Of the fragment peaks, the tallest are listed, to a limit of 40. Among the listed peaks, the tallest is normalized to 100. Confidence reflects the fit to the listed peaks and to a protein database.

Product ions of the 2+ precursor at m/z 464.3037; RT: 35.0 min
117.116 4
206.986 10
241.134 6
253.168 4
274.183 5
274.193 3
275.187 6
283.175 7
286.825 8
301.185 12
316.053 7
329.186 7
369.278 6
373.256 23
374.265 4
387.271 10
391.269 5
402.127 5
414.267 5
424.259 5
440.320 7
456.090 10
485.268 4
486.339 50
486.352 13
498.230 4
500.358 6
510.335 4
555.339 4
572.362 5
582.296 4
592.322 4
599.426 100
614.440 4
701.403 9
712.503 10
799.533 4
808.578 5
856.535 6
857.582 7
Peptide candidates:
1. AGSLLLVRV (confidence 0.99)
Modified residues: none; Precursor mass error: +1.7 ppm; Share of listed intensity explained: 56%; Bonds covered: 6 of 8; Protein: Transferrin receptor protein 2 (Tfr2, Q9JKX3); Protein positions: 262-270; Observed mass: 926.593 Da
Identified fragments: 274.183 (y_2), 373.256 (y_3), 486.339 (y_4), 599.426 (y_5), 712.503 (y_6), 799.533 (y_7), 329.186 (b_4), 555.339 (b_6), 391.269 (y_7-H2O²⁺), 424.259 (b_5-H2O), 301.185 (a_4)

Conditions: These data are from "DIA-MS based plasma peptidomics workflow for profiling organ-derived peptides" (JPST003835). The sample derives from Mus musculus. Recorded for this sample: material: plasma; extract: endogenous peptide extract. Peptides analyzed as is, no protease digest. The peptides were measured on timsTOF HT.